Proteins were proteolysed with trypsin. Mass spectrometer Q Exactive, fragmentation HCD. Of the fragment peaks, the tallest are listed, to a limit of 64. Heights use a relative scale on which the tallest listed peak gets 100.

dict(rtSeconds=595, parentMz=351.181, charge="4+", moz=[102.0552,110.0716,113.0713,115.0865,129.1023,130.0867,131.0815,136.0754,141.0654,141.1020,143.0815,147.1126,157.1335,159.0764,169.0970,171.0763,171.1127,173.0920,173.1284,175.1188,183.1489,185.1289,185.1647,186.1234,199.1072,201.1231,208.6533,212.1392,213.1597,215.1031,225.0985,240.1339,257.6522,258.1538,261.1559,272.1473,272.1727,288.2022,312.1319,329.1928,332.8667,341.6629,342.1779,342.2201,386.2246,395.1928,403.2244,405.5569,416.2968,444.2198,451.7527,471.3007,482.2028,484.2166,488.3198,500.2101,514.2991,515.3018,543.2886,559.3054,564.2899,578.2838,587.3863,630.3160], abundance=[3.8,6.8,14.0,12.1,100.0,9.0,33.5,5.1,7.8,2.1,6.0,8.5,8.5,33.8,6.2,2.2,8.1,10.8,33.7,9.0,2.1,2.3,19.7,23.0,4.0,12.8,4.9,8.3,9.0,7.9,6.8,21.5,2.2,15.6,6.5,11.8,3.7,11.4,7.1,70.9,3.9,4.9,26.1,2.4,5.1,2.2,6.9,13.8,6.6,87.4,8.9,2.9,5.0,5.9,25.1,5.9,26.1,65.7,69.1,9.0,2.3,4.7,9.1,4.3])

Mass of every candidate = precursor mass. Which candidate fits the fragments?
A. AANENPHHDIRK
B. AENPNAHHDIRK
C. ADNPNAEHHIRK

Candidate A. How many b and y ions does each candidate match? 9 for A, 5 for B and 4 for C.

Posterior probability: 99%
Labelled peaks: 102.0552: immonium E; 110.0716: immonium H; 115.0865: a2; 129.1023: y1-H2O; 130.0867: y1-NH3; 143.0815: b2; 147.1126: y1; 208.6533: y3++; 257.6522: y4-NH3++; 403.2244: y6++; 416.2968: y3; 444.2198: y11+++; 451.7527: y7++; 482.2028: b5-H2O; 500.2101: b5; 514.2991: y4-NH3; 564.2899: y9-H2O++; 630.3160: y10++